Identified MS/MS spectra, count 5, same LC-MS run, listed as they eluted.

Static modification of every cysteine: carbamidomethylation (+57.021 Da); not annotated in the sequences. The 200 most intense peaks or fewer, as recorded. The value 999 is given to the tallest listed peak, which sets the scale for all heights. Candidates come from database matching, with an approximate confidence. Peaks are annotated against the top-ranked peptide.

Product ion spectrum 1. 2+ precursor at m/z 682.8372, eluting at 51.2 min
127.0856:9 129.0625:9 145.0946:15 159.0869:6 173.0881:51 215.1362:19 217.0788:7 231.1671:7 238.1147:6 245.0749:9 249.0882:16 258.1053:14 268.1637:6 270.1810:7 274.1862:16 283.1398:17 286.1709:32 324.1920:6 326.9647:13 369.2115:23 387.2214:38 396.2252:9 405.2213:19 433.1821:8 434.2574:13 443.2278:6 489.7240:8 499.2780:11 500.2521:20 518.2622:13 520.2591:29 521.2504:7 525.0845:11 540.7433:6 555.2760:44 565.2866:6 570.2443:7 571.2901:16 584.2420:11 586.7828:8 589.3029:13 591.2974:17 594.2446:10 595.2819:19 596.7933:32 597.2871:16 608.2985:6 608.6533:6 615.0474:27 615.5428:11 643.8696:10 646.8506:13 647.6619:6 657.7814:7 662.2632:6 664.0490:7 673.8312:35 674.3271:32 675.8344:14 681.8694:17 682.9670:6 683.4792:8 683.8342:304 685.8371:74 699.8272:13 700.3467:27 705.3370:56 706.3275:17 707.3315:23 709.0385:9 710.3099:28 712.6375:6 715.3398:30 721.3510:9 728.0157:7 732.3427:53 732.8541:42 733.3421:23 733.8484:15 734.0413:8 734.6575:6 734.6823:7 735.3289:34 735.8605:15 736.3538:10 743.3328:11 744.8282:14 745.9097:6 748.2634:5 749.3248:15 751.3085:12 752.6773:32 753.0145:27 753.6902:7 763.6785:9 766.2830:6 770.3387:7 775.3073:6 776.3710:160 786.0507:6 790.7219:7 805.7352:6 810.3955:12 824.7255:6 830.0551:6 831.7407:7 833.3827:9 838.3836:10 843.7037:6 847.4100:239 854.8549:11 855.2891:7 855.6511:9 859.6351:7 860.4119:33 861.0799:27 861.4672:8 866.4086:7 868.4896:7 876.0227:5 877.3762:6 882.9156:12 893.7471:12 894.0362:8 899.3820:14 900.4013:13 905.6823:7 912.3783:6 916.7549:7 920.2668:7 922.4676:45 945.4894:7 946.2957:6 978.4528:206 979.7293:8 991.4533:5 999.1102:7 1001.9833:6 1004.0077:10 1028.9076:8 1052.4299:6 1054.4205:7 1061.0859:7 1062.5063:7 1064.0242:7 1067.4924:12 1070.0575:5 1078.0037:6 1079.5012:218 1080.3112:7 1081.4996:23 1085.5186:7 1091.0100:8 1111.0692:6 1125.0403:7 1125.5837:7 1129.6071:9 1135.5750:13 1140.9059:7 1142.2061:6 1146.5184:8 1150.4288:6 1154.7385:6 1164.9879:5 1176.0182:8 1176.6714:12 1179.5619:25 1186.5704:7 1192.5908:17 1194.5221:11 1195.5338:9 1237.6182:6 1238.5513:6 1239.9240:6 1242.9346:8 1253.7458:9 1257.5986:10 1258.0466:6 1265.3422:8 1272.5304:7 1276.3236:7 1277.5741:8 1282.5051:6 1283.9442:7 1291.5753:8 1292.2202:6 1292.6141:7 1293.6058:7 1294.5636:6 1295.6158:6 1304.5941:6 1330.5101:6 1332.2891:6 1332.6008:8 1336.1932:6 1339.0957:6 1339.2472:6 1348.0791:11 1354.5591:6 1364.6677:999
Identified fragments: y2 274.1862 | y3 405.2213 | y4 520.2591 | y5 591.2974 | y6 705.3370 | y7 776.3710 | y8 847.4100 | y9 978.4528 | y9++ 489.7240 | y10 1079.5012 | y11 1192.5908 | y11++ 596.7933 | b3 286.1709 | b4 387.2214 | b5 518.2622 | b6 589.3029 | b3-H2O 268.1637 | b4-H2O 369.2115 | b5-H2O 500.2521 | b6-H2O 571.2901 | a2 145.0946 | prec-H2O++ 673.8312 | prec 1364.6677 | prec-H2O++ isotope 674.3271
First choice: TALTMAANADMVR (0.99)
Monoisotopic mass: 1363.6588 Da
Taxon: Cuniculiplasma divulgatum
Observed mass: 1363.660 Da

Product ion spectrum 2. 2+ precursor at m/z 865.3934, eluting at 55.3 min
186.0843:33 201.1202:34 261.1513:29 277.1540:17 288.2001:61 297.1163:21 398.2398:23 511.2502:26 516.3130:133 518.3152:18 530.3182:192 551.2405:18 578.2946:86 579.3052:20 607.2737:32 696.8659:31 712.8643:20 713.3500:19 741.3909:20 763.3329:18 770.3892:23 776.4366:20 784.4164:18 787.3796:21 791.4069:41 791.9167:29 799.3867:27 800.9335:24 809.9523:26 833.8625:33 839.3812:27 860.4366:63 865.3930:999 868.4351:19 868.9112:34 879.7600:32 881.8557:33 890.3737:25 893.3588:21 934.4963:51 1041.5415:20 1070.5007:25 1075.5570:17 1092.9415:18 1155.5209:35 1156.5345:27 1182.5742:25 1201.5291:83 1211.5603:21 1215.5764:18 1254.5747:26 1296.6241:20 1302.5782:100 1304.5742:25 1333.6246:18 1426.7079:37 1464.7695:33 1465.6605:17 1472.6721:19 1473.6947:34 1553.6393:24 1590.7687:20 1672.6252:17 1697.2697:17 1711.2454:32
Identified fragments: y2 261.1513 | y5 578.2946 | y9 1070.5007 | y10 1201.5291 | y11 1302.5782 | y13 1472.6721 | b3-H2O 297.1163 | b5-H2O 511.2502 | prec++ 865.3930
First choice: EQGLTMDETFPGYNK (0.90)
Monoisotopic mass: 1728.7665 Da
Taxon: Cuniculiplasma divulgatum
Observed mass: 1728.772 Da

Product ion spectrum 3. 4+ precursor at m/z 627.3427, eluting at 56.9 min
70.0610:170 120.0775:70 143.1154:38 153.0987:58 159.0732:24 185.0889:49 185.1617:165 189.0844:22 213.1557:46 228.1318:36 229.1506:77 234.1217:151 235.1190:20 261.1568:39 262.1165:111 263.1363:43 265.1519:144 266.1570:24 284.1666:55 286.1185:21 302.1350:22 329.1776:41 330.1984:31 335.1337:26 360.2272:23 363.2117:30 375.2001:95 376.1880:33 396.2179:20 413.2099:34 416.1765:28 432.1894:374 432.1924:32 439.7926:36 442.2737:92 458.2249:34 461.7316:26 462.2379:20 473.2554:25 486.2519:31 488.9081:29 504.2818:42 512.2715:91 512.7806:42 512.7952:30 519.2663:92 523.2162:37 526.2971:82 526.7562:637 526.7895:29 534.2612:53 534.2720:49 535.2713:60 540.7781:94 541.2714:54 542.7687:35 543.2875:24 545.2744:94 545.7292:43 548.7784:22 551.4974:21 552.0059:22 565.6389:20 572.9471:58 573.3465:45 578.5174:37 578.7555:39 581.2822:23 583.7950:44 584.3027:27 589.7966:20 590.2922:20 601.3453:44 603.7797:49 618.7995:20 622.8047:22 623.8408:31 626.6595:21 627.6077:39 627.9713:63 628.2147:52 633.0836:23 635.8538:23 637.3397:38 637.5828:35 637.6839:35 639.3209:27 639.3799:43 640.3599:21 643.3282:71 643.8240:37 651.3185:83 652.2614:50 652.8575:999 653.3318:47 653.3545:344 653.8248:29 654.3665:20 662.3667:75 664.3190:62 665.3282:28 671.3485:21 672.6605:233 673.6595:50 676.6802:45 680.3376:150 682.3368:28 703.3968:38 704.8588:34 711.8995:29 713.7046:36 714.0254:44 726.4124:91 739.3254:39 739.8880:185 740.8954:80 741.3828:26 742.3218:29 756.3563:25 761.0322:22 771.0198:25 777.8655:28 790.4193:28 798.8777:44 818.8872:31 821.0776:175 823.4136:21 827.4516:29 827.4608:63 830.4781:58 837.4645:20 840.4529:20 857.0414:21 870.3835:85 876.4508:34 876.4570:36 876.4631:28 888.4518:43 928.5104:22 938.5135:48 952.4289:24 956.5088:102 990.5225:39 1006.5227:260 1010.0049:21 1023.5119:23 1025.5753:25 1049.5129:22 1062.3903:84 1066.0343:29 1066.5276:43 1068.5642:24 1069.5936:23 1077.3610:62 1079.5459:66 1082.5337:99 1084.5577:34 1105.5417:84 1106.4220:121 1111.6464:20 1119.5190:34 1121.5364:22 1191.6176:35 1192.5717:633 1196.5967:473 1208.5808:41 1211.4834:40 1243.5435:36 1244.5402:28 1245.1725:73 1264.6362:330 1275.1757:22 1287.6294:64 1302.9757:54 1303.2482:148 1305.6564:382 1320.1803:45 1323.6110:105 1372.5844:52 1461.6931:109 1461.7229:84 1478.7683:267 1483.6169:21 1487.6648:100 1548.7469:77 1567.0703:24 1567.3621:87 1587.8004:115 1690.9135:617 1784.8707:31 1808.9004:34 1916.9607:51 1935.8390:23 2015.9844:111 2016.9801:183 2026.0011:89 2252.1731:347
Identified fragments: y2 284.1666 | y3 413.2099 | y4 526.2971 | y5 639.3799 | y6 726.4124 | y7 827.4608 | y8 956.5088 | y9 1084.5577 | y12++ 671.3485 | b4 416.1765 | b6++ 329.1776 | b10++ 526.7895 | b13++ 662.3667 | b14++ 711.8995 | b16++ 840.4529 | y9-NH3++ 534.2720 | b9-NH3++ 461.7316 | b9-NH3++ isotope 462.2379
First choice: KGDDIKPGQILGTVQETSLIEHK (0.90)
Monoisotopic mass: 2505.3439 Da
Taxon: Cuniculiplasma divulgatum
Observed mass: 2505.342 Da

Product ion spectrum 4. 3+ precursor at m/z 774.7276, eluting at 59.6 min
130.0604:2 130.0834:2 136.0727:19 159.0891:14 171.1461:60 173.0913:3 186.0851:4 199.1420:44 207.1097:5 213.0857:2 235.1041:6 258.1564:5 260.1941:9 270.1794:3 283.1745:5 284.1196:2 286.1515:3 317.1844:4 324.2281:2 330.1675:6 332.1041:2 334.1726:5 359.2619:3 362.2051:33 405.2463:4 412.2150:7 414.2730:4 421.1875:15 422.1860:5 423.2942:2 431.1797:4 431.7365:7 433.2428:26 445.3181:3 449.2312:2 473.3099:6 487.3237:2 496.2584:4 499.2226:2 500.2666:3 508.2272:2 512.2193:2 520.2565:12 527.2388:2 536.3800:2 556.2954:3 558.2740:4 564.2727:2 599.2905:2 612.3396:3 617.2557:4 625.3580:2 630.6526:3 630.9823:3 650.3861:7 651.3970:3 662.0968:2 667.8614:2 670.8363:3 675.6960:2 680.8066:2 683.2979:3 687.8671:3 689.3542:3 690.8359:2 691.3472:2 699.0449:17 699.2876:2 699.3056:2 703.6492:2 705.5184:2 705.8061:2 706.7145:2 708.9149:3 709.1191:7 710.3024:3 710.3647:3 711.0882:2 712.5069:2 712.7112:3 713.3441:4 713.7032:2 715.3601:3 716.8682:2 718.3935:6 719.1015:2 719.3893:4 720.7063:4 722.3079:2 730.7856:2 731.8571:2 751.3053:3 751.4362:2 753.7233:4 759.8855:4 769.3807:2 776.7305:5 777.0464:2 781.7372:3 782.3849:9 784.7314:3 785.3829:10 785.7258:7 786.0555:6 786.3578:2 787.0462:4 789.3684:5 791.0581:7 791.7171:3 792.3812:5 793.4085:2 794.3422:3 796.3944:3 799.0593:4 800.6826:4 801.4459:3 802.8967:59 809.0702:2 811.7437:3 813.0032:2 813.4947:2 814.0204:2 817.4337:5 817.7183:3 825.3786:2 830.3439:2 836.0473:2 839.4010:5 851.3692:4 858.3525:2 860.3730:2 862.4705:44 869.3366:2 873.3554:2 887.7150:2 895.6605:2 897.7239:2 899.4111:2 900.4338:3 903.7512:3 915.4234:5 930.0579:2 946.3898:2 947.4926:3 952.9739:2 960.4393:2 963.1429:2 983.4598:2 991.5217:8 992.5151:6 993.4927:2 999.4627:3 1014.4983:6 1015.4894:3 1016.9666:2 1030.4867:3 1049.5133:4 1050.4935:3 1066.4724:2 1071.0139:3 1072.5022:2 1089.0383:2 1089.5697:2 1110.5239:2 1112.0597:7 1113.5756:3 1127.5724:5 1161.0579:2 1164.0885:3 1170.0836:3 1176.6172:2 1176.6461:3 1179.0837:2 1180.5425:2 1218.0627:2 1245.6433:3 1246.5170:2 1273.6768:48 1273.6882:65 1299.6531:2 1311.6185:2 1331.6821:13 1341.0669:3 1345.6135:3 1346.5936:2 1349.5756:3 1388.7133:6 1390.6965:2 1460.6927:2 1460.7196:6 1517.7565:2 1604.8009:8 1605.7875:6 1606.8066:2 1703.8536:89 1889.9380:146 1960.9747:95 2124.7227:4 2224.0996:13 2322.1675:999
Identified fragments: y2 260.1941 | y3 359.2619 | y4 487.3237 | y5 650.3861 | y7 862.4705 | y7++ 431.7365 | y8 991.5217 | y8++ 496.2584 | y10 1176.6172 | y11 1273.6768 | y12 1388.7133 | y13 1517.7565 | y14 1604.8009 | y14++ 802.8967 | y15 1703.8536 | y16 1889.9380 | y17 1960.9747 | y19++ 1112.0597 | b2 199.1420 | b3 362.2051 | b4 433.2428 | b6 718.3935 | b9 1049.5133 | b12 1331.6821 | b13 1460.7196 | y5-NH3++ 317.1844 | a2 171.1461 | prec 2322.1675 | YAW internal 421.1875 | VSED internal 431.1797 | VYAW internal 520.2565 | Imm-Y 136.0727 | Imm-W 159.0891
First choice: VVYAWVSEDPGKEPDYQVIK (0.90)
Monoisotopic mass: 2321.1580 Da
Taxon: Cuniculiplasma divulgatum
Observed mass: 2321.161 Da

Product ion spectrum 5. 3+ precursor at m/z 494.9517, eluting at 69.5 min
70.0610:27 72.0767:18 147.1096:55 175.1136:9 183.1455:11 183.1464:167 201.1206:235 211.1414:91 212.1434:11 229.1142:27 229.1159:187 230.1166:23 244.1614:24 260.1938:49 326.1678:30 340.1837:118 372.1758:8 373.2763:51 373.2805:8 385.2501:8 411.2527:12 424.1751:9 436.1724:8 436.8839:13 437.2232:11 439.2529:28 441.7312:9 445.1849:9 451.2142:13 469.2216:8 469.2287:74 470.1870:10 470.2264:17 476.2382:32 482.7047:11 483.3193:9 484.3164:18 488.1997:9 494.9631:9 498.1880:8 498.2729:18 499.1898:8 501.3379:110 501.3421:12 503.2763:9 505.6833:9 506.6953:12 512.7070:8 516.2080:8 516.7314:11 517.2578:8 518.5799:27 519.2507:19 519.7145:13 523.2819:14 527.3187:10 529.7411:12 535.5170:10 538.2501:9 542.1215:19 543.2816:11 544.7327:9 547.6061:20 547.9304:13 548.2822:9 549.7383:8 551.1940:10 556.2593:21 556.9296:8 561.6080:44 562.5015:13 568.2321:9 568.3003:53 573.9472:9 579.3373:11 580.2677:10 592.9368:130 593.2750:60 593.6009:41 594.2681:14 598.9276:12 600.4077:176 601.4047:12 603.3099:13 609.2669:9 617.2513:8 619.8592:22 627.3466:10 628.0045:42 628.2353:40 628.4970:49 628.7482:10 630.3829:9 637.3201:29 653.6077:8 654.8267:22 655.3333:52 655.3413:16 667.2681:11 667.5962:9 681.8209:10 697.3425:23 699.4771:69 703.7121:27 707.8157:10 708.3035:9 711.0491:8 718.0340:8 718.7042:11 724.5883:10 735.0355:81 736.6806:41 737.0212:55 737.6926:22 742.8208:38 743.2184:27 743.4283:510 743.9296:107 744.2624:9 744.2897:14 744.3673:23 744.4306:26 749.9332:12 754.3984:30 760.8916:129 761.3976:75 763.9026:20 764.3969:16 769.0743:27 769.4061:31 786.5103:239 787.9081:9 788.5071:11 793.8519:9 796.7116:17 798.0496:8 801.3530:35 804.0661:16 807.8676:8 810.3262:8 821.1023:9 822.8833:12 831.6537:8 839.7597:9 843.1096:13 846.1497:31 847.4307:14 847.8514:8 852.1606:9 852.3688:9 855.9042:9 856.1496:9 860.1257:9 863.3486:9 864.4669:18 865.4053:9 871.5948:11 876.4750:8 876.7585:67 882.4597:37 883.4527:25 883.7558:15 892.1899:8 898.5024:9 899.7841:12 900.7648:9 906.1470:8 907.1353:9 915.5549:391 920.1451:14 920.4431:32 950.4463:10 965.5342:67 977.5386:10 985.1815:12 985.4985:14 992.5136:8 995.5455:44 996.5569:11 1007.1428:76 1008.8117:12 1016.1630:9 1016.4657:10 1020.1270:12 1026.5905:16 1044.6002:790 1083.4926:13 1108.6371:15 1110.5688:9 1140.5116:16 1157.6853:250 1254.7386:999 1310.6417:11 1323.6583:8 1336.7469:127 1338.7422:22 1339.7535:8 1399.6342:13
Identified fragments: y2 260.1938 | y3 373.2763 | y4 501.3379 | y5 600.4077 | y6 699.4771 | y7 786.5103 | y8 915.5549 | y9 1044.6002 | y10 1157.6853 | y10++ 579.3373 | y11 1254.7386 | b2 229.1159 | b3 326.1678 | b4 439.2529 | b5 568.3003 | b6 697.3425 | b10 1110.5688 | b12 1336.7469 | y4-NH3 484.3164 | y7-NH3++ 385.2501 | y9-H2O 1026.5905 | a2 201.1206 | LEE internal 372.1758 | EPLE internal 469.2287 | PLEES internal 556.2593 | PLEESV internal 655.3333 | b2 isotope 230.1166
First choice: VEPLEESVVQLIK (0.99)
Monoisotopic mass: 1481.8341 Da
Taxon: Cuniculiplasma divulgatum
Observed mass: 1481.833 Da

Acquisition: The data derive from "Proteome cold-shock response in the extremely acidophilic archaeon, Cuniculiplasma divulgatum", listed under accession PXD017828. The sample was taken from Cuniculiplasma divulgatum. Cells bead-beaten in ammonium bicarbonate with protease inhibitors; RapiGest denaturation, DTT/iodoacetamide, overnight trypsin digestion; glycophosphorylase B standard spiked; nanoACQUITY UPLC with SYNAPT G2-Si label-free quantification. Conditions of this sample: strain: S5 (JCM 30642T); material: cells; medium: modified DSMZ medium 88. The sample was digested using trypsin.